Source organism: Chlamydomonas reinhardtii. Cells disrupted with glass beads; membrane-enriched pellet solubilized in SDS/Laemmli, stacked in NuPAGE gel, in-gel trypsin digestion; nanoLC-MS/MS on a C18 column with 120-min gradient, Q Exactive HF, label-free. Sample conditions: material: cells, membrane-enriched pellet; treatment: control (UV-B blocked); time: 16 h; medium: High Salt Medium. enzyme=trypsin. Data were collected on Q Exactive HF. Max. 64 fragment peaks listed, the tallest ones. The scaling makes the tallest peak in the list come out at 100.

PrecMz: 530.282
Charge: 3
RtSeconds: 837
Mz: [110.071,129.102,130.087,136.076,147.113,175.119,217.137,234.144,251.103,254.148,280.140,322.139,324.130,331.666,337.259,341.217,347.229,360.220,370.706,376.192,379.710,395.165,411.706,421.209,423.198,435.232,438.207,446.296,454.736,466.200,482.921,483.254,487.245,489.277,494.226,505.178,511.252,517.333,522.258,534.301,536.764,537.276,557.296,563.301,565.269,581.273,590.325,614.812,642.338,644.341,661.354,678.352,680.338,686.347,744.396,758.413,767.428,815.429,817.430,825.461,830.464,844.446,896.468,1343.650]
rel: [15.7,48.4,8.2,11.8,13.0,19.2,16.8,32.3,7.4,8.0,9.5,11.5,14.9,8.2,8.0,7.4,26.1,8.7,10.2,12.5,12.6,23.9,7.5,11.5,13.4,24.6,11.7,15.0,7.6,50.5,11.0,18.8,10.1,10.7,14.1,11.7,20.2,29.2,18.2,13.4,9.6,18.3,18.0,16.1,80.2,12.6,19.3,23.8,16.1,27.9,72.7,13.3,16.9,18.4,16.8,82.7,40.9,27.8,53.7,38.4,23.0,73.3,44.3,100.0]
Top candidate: AAHDAVKESYAVLSK
Estimated probability: 0.99
Theoretical neutral mass: 1587.8257 Da
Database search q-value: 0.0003
From protein: Glycerol-3-phosphate acyltransferase, chloroplastic (CHLRE_02g143000v5, A0A2K3E3Z9)
Organism: Chlamydomonas reinhardtii
Precursor neutral mass: 1587.824 Da
Order not fixed by the main ion series: S9-Y10
Ion assignments:
imm H 110.07
y1-H2O 129.10
y1-NH3 130.09
imm Y 136.08
y1 147.11
y2 234.14
b3 280.14
internal SYA 322.14
internal AHD 324.13
y3 347.23
b4 395.17
b8++ 411.71
internal SYAV 421.21
internal HDAV 423.20
a5 438.21
y4 446.30
b5 466.20
y13+++ 482.92
y13+++ 13C 483.25
y5 517.33
b10++ 536.76
a6 537.28
b6 565.27
b13++ 678.35
y7 767.43
y8 896.47